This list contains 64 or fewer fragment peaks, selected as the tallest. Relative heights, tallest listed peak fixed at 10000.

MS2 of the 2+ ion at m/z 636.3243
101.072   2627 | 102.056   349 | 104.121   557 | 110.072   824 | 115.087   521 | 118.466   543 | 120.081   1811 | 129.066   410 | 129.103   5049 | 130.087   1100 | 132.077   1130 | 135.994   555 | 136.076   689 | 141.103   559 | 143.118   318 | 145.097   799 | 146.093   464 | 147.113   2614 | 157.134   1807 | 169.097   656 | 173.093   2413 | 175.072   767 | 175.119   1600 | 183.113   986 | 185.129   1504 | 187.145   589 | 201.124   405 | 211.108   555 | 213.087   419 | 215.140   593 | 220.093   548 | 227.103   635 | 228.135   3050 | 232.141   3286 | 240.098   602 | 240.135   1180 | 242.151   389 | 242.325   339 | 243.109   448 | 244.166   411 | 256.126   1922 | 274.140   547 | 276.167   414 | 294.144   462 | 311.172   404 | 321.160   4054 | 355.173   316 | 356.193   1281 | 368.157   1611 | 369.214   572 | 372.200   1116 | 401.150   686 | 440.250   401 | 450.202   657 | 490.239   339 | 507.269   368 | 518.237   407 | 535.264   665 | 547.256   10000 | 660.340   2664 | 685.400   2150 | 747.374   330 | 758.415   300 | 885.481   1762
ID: LNQQQLPEC[Propionamide]K 85%
Calculated mass: 1270.6340 Da
Share of listed intensity explained: 45%
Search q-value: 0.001
Source protein: 28S rRNA (uridine-N(3))-methyltransferase (Spout1, Q3UHX9)
Residues: 232-241
Species: Mus musculus
Order not shown by the fragments: L1-N2
Peak annotations:
101.072   2627 (immonium Q) | 102.056   349 (immonium E) | 104.121   557 (unassigned) | 110.072   824 (unassigned) | 115.087   521 (unassigned) | 118.466   543 (unassigned) | 120.081   1811 (unassigned) | 129.066   410 (unassigned) | 129.103   5049 (y(1)-H2O) | 130.087   1100 (y(1)-NH3) | 132.077   1130 (unassigned) | 135.994   555 (unassigned) | 136.076   689 (unassigned) | 141.103   559 (unassigned) | 143.118   318 (unassigned) | 145.097   799 (unassigned) | 146.093   464 (unassigned) | 147.113   2614 (y(1)) | 157.134   1807 (unassigned) | 169.097   656 (unassigned) | 173.093   2413 (unassigned) | 175.072   767 (unassigned) | 175.119   1600 (unassigned) | 183.113   986 (unassigned) | 185.129   1504 (unassigned) | 187.145   589 (unassigned) | 201.124   405 (unassigned) | 211.108   555 (b(2)-NH3) | 213.087   419 (unassigned) | 215.140   593 (unassigned) | 220.093   548 (unassigned) | 227.103   635 (unassigned) | 228.135   3050 (b(2)) | 232.141   3286 (unassigned) | 240.098   602 (unassigned) | 240.135   1180 (unassigned) | 242.151   389 (unassigned) | 242.325   339 (unassigned) | 243.109   448 (unassigned) | 244.166   411 (unassigned) | 256.126   1922 (unassigned) | 274.140   547 (unassigned) | 276.167   414 (unassigned) | 294.144   462 (unassigned) | 311.172   404 (unassigned) | 321.160   4054 (y(2)) | 355.173   316 (unassigned) | 356.193   1281 (b(3)) | 368.157   1611 (unassigned) | 369.214   572 (unassigned) | 372.200   1116 (unassigned) | 401.150   686 (internal-PEC[Propionamide]) | 440.250   401 (unassigned) | 450.202   657 (y(3)) | 490.239   339 (unassigned) | 507.269   368 (unassigned) | 518.237   407 (unassigned) | 535.264   665 (unassigned) | 547.256   10000 (y(4)) | 660.340   2664 (y(5)) | 685.400   2150 (unassigned) | 747.374   330 (unassigned) | 758.415   300 (unassigned) | 885.481   1762 (unassigned)

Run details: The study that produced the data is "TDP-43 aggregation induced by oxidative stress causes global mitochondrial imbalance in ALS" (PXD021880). In terms of species, the sample is from Mus musculus. Peptides were generated by digestion with trypsin. Tandem mass spectra were obtained on Q Exactive HF. Note that fragments of known charge are reported as if singly charged.